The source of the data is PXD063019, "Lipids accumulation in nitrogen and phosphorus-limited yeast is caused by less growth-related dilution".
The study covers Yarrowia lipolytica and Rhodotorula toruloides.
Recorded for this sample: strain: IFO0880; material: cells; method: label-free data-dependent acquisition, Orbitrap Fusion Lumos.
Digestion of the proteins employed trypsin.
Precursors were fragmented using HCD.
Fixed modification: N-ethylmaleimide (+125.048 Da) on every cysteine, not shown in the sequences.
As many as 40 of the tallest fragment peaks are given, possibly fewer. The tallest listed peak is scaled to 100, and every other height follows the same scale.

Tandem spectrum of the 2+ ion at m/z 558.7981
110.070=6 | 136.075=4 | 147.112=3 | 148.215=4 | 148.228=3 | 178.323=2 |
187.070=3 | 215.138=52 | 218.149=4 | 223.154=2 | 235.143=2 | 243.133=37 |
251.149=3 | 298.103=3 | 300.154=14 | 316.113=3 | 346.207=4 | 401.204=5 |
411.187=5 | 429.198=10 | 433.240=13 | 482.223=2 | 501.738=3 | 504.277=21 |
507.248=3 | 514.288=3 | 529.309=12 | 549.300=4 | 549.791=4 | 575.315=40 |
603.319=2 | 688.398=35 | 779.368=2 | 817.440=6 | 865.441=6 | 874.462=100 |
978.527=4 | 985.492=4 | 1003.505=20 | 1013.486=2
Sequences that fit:
1) LEGELAASQAK, probability 99%
PTMs: none
Chemical formula: C47H81N13O18
Monoisotopic mass: 1115.5823 Da
Bonds covered: 10 of 10
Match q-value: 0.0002
Peak annotations: y1 = 147.112, internal-EG = 187.070, a2 = 215.138, y2 = 218.149, b2 = 243.133, internal-EGE-H2O = 298.103, b3 = 300.154, internal-EGE = 316.113, y3 = 346.207, a4 = 401.204, b4-H2O = 411.187, b4 = 429.198, y4 = 433.240, y5 = 504.277, precursor-H2O^2 = 549.791, y6 = 575.315, y7 = 688.398, y8 = 817.440, y9 = 874.462, y10-H2O = 985.492, y10 = 1003.505